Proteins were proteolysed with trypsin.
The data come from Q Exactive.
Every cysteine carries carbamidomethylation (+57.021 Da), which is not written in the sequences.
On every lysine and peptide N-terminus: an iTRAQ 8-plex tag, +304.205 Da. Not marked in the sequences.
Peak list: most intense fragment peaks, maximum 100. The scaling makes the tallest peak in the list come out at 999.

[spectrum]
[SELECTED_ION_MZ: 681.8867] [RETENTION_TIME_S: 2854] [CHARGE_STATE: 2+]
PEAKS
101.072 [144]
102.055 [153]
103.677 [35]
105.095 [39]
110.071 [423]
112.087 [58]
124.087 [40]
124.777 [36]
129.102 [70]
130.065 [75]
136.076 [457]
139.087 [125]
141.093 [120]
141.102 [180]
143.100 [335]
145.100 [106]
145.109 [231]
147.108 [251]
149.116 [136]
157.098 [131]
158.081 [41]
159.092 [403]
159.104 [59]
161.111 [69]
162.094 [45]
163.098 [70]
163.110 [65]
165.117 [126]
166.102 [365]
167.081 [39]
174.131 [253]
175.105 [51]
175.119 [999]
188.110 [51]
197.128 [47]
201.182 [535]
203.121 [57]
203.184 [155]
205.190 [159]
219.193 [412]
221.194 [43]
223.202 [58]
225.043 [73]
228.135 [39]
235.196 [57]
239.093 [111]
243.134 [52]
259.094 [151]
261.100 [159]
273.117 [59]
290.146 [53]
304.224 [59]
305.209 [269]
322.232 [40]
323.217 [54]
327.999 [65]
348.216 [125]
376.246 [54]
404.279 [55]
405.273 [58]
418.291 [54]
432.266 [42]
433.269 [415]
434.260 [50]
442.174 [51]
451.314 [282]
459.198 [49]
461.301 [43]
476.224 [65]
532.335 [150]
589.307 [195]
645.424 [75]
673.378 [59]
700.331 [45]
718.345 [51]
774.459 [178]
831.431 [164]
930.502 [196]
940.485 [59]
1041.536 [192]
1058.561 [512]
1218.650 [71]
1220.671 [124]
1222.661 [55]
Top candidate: QVLELWDR (almost certain, 99%)
Monoisotopic mass: 1361.7610 Da; Error: -1.6 ppm; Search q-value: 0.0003; Residues whose order the peaks leave open: none
Ion assignments: 175.119 (y1), 433.269 (b1), 159.092 (imm W), 305.209 (tag ion), 930.502 (y7), 589.307 (y4), 774.459 (b4), 831.431 (y6), 102.055 (imm E), 532.335 (b2), 101.072 (imm Q), 645.424 (b3), 476.224 (y3), 273.117 (y2-17), 673.378 (parent-17(2+)), 112.087 (imm R-17), 405.273 (a1), 290.146 (y2), 718.345 (y5), 459.198 (y3-17), 700.331 (y5-18)